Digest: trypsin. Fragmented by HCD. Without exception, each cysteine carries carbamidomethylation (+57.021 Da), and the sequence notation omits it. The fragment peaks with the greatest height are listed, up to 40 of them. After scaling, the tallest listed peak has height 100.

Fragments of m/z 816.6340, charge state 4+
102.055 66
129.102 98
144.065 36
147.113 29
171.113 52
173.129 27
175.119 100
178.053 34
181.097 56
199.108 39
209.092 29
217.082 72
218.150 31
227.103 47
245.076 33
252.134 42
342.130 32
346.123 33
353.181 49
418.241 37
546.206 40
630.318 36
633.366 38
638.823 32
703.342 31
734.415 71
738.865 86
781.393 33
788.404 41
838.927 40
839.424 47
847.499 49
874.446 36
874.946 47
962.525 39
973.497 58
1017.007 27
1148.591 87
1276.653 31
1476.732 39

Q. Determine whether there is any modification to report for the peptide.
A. The answer is yes: acetylation on the N-terminus.

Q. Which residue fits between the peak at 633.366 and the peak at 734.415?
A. Spacing 101.049 -> threonine (T), residue mass 101.048.

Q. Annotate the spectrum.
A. 175.119 = y1, 418.241 = y3, 633.366 = y5, 734.415 = y6, 847.499 = y7, 962.525 = y8, 1148.591 = y10, 1276.653 = y11, 638.823 = y11 2+, 703.342 = y12 2+, 1476.732 = y13, 738.865 = y13 2+, 788.404 = y14 2+, 838.927 = y15 2+, 874.446 = y16 2+, 973.497 = y18 2+, 1017.007 = y19 2+, 144.065 = b1, 546.206 = b5, 630.318 = y11-NH3 2+, 227.103 = b2-H2O, 342.130 = b3-H2O, 171.113 = VA internal, 181.097 = PT-H2O internal, 199.108 = PT internal, 217.082 = TD internal, 245.076 = DE internal, 346.123 = TDE internal, 102.055 = imm(E), 839.424 = y15 2+ isotope, 874.946 = y16 2+ isotope

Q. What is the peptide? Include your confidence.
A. [Acetyl]-TTDEGAKNNEESPTATVAEQGEDITSKKDR 99%

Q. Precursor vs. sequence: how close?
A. The theoretical m/z is 816.6341, which gives an error of -0.1 ppm.

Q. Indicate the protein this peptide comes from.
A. Peptidyl-prolyl cis-trans isomerase FKBP5 (FKBP5, Q13451), residues 2 to 31.

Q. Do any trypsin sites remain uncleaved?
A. Yes; the enzyme missed 3, after K7, K27 and K28.